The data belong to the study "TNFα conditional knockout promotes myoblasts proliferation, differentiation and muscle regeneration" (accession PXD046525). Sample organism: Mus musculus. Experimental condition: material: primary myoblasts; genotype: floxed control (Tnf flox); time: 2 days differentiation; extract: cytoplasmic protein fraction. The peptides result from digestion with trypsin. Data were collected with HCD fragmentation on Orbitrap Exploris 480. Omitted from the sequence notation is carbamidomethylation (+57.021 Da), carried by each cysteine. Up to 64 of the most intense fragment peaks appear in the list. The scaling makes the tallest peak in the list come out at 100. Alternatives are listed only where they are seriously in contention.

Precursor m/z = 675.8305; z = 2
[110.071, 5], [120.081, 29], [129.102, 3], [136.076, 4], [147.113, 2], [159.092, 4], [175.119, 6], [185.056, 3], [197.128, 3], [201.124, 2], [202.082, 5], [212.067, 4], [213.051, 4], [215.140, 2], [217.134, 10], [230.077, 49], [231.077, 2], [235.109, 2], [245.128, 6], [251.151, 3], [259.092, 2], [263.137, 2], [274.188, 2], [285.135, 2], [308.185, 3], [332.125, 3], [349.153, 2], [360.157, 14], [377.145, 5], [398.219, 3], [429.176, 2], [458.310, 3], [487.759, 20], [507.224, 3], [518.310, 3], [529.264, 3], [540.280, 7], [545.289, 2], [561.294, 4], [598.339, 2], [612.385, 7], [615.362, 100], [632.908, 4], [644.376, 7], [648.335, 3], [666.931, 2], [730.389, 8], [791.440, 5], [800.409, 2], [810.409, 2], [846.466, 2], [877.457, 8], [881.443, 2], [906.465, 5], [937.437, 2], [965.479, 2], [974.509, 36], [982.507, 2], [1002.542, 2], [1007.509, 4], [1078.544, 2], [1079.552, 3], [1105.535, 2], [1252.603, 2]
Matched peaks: 120.081 = imm. F | 175.119 = y1 | 202.082 = a2 | 212.067 = b2-H2O | 213.051 = b2-NH3 | 217.134 = internal FP-CO | 230.077 = b2 | 245.128 = internal FP | 274.188 = y2 | 308.185 = y5++ | 349.153 = a3 | 360.157 = internal PFD | 377.145 = b3 | 487.759 = y8++ | 507.224 = internal FPFD | 518.310 = y4 | 561.294 = y9++ | 598.339 = y5-NH3 | 615.362 = y5 | 730.389 = y6 | 877.457 = y7 | 974.509 = y8
ID: DNFPFDPPFVR (99%)
Molecular formula: C65H87N15O17; Monoisotopic mass: 1349.6404 Da; Cleavages seen: 8 of 10; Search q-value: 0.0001; Precursor neutral mass: 1349.646 Da; Residues whose order the peaks leave open: D1-N2, P8-F9